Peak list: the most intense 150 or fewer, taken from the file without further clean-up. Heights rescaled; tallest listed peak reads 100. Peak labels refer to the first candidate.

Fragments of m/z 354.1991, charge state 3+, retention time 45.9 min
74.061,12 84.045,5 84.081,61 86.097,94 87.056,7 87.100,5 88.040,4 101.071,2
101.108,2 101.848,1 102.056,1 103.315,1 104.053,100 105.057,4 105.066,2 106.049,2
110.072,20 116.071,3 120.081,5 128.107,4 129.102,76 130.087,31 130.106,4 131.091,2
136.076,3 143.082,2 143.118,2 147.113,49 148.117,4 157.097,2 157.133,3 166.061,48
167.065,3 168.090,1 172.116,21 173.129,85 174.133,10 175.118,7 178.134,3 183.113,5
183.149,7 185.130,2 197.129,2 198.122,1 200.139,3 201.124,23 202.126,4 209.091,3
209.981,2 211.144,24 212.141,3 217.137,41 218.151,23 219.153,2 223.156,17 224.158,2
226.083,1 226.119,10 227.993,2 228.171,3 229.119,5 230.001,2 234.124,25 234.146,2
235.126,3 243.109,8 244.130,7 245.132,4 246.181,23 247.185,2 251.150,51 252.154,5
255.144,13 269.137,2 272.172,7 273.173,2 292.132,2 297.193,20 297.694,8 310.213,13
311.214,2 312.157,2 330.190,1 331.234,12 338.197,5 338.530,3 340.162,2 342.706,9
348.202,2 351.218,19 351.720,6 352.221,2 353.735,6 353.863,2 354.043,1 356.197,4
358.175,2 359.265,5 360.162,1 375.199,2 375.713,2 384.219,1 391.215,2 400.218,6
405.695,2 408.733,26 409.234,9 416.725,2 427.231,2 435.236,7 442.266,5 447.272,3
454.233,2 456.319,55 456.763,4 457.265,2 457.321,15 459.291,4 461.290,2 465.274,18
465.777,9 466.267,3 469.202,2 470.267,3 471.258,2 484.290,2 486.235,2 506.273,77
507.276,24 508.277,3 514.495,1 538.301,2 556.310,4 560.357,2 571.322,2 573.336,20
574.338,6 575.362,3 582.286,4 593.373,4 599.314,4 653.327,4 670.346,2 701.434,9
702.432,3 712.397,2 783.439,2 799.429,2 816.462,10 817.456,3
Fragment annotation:
y1+: 147.113
y1++: 74.061
y2+: 218.151
y3+: 331.234
y4+: 459.291
y5+: 573.336
y6+: 701.434
y6++: 351.218
y7+: 816.462
y7++: 408.733
y8++: 465.274
b3+: 360.162
y1-H2O+: 129.102
y1-NH3+: 130.087
y2-H2O+: 200.139
y2-NH3+: 201.124
y4-NH3+: 442.266
y5-NH3+: 556.310
y6-NH3++: 342.706
y7-NH3+: 799.429
y7-NH3++: 400.218
y8-NH3++: 456.763
a2+: 217.137
int(DKN): 358.175
int(NQLA): 427.231
int(LDKN): 471.258
int(KNQL): 484.290
int(DKNQ): 486.235
Q-NH3 immonium: 84.045
K-NH3 immonium: 84.081
L/I immonium: 86.097
N immonium: 87.056
D immonium: 88.040
Q immonium: 101.071
K immonium: 101.108
M immonium: 104.053
L/I immonium iso1: 87.100
M immonium iso1: 105.057
y1-H2O+ iso1: 130.106
y1-NH3+ iso1: 131.091
y1+ iso1: 148.117
y2-NH3+ iso1: 202.126
y2+ iso1: 219.153
y6++ iso1: 351.720
y6++ iso2: 352.221
y7++ iso1: 409.234
y8-NH3++ iso1: 457.265
y8++ iso1: 465.777
y5+ iso1: 574.338
y6+ iso1: 702.432
Proposed sequence: MLDKNQLAK
Probability: 99%
Mods: none; Formula: C45H81N13O14S; Matched intensity: 49%; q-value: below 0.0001; Protein match: Probable uridylyltransferase SAV2171 (SAV2171, Q99S95); Protein positions: 1-9; Protein's organism: Staphylococcus aureus; Precursor neutral mass: 1059.575 Da; Residues the ladder does not order: none

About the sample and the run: This sample is of Staphylococcus aureus origin. Cytoplasmic protein extracts from cells grown 6 h, trypsin digestion, label-free spectral count nanoLC-MS/MS (TripleTOF 5600 or Q Exactive), in triplicate. Experimental condition: material: cytoplasmic proteins; method: label-free nanoLC-MS/MS. Digestion enzyme: trypsin.